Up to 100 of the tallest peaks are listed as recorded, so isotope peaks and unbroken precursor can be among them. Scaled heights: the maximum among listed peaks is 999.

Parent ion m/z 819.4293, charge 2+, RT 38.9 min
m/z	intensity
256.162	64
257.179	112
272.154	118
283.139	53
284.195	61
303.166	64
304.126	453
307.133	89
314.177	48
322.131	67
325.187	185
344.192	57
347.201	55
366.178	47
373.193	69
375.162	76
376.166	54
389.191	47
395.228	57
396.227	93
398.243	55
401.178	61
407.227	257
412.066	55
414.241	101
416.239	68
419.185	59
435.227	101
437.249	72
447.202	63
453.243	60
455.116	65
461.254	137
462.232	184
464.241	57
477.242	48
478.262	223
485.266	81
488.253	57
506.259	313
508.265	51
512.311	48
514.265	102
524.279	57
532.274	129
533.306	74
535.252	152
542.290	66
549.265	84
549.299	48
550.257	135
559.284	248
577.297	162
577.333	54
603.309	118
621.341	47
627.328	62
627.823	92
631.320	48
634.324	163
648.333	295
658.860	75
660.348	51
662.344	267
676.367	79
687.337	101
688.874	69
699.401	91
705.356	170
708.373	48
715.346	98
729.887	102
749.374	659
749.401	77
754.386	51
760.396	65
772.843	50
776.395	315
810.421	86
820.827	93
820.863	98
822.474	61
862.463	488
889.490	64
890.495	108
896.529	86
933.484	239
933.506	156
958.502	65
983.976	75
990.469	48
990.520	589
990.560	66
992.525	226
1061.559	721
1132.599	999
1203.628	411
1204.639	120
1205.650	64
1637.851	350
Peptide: YSALAAAGAISLSDTAR, probability 99%
Calculated monoisotopic mass: 1636.8420 Da
Mass error: +1.2 ppm
Bonds covered: 12 of 16
Organism: Caulobacter vibrioides
Neutral mass: 1636.844 Da
Matched peaks:
mz,ion
304.126,b3-H2O
347.201,y3
407.227,a4
435.227,b4
462.232,y4
478.262,a5
488.253,b5-H2O
506.259,b5
549.265,y5
559.284,b6-H2O
577.297,b6
648.333,b7
658.860,y14++
662.344,y6
687.337,b8-H2O
705.356,b8
749.374,y7
776.395,b9
810.421,precursor-H2O++
862.463,y8
889.490,b10
933.506,y9
958.502,b11-H2O
990.520,y10
1061.559,y11
1132.599,y12
1203.628,y13
1204.639,y13 iso1
1205.650,y13 iso2
1637.851,precursor

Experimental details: The sample is from Caulobacter vibrioides NA1000. Sample conditions: strain: NA1000; medium: PYE. For digestion, trypsin was used. Note that the instrument was timsTOF Pro.